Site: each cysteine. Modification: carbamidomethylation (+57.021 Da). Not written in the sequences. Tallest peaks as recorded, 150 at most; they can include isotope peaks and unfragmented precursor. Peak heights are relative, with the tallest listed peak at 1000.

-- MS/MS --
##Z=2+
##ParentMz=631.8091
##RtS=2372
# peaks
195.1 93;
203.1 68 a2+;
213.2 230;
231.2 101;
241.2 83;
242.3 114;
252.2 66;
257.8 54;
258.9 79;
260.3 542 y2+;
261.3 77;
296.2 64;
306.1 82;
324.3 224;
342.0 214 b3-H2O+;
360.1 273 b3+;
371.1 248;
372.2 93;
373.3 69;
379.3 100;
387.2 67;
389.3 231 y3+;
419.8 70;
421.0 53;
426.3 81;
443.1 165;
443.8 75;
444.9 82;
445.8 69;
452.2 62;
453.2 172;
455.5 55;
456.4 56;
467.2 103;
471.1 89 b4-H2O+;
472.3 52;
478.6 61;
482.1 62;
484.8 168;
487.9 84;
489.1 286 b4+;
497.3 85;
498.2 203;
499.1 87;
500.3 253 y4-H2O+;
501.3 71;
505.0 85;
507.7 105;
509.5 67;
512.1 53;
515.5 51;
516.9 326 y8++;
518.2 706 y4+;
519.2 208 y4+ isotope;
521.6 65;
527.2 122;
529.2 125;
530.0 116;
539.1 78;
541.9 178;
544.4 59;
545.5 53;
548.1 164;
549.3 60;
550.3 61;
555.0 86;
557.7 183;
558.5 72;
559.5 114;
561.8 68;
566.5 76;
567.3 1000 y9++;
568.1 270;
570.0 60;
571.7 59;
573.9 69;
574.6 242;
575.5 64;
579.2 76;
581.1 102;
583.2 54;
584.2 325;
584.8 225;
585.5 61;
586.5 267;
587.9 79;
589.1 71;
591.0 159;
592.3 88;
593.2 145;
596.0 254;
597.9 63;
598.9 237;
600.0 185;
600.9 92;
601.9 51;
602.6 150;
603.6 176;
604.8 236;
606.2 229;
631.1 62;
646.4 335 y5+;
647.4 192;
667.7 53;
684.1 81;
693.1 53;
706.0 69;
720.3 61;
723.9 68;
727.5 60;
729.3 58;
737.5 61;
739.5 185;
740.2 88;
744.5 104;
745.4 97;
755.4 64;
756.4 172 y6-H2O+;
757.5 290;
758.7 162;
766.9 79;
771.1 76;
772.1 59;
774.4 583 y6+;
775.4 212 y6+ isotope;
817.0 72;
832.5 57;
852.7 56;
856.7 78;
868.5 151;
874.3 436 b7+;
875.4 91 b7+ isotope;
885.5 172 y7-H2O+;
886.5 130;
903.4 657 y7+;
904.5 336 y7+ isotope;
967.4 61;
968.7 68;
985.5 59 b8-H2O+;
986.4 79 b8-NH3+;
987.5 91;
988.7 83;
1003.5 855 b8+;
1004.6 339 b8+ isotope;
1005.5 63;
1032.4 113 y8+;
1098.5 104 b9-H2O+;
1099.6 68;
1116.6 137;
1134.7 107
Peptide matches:
  (ac)-STEEQKEEIK - firm
Mass error: -0.1 ppm
Intensity explained: 40%
Backbone bonds with an ion: 8 of 9
Order not fixed by the main ion series: I9-K10

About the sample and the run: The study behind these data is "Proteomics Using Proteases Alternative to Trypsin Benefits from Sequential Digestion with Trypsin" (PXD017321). Sample species: Schizosaccharomyces pombe OY26. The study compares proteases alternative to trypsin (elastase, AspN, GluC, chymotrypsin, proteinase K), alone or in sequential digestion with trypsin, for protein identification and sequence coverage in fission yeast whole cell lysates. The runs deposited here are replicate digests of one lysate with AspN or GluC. Recorded for this sample: strain: oy26; material: whole cell lysate; extract: in-gel digest with AspN. Enzyme: Asp-N. For these measurements the instrument was LTQ Orbitrap Elite and fragmentation was done by CID. Fragment masses are of low resolution, good to about 0.5 m/z.